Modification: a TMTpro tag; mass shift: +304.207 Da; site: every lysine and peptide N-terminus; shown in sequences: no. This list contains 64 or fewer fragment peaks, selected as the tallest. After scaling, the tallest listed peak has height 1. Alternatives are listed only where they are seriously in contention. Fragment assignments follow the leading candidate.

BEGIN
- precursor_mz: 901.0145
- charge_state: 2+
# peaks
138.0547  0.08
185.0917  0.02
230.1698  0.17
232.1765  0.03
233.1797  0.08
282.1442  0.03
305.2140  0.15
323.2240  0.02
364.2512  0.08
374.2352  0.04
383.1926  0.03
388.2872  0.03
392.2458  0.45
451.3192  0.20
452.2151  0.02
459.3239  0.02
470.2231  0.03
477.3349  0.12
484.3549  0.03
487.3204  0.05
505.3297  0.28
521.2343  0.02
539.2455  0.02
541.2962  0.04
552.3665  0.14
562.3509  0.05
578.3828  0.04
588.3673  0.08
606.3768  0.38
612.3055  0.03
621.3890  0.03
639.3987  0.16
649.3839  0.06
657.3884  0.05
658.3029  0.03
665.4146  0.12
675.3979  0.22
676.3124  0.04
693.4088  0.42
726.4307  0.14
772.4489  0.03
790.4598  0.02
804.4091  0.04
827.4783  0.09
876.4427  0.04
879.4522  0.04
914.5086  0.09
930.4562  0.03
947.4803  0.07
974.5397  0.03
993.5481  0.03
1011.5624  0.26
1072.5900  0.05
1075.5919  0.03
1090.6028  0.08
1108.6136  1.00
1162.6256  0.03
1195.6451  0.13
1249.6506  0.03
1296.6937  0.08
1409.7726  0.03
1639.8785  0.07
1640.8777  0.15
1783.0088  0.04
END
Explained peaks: 1108.61 y8+, 392.25 b1+, 693.41 b4+, 606.38 b3+, 505.33 b2+, 1011.56 y7+, 675.40 b4-H2O+, 451.32 y1+, 639.40 y3+, 305.21 intact tag, 552.37 y2+, 726.43 y4+, 1195.65 y9+, 665.41 a4+, 477.33 a2+, 914.51 y6+, 827.48 y5+, 1090.60 y8-H2O+, 1296.69 y10+, 588.37 b3-H2O+, 364.25 a1+, 487.32 b2-H2O+, 578.38 a3+, 282.14 int. SPP, 1409.77 y11+, 772.45 b5-H2O+, 470.22 int. PPSTS, 974.54 b7+, 993.55 y7-H2O+, 1249.65 b10+, 1162.63 b9+, 1075.59 b8+, 621.39 y3-H2O+, 383.19 int. TSPP, 790.46 b5+, 185.09 int. SP
Best candidate: SITSPPSTSSTK
P(correct): 99%
Formula: C65[13C]14H135N15[15N]4O27; Calculated monoisotopic mass: 1800.0126 Da; Precursor error: +1.0 ppm; Share of listed intensity explained: 78%; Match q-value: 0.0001; Stretches of unproven order: none

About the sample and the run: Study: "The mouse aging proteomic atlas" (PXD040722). The sample is from Mus musculus. Conditions of this sample: strain: C57BL/6J; genotype: wild type; mixed in run: ages 6, 15, 24 and 30 months. Enzyme used for proteolysis: trypsin. Analysis was carried out on Orbitrap Fusion Lumos.